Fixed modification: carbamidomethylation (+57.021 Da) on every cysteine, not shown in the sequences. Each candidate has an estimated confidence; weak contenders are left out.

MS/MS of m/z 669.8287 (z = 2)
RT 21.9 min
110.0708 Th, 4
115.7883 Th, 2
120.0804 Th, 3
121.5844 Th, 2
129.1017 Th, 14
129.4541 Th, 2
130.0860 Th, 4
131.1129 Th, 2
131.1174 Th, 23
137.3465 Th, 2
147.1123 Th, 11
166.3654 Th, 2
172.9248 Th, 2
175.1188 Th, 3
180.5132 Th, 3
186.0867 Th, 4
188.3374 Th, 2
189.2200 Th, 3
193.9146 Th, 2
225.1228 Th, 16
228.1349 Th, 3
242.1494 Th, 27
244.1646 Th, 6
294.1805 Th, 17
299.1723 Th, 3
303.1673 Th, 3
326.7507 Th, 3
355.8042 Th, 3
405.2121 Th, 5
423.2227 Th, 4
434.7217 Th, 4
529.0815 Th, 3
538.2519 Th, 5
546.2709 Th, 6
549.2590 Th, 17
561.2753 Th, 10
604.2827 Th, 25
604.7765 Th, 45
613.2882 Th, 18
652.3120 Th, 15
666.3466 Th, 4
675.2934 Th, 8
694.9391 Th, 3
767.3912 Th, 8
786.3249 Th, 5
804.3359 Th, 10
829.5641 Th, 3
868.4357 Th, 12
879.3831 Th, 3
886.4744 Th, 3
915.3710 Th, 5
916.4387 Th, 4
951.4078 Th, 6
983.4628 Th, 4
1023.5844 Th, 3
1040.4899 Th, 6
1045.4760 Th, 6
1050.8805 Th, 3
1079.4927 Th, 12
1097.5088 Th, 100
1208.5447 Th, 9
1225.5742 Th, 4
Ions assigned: nothing assigned
Peptide: unidentified
Observed mass: 1337.643 Da

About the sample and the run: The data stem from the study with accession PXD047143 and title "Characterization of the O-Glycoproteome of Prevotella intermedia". The sample was sourced from Prevotella intermedia ATCC 25611 = DSM 20706. Sample conditions: strain: ATCC 25611. The digesting enzyme was trypsin. Instrument: Orbitrap Fusion Lumos.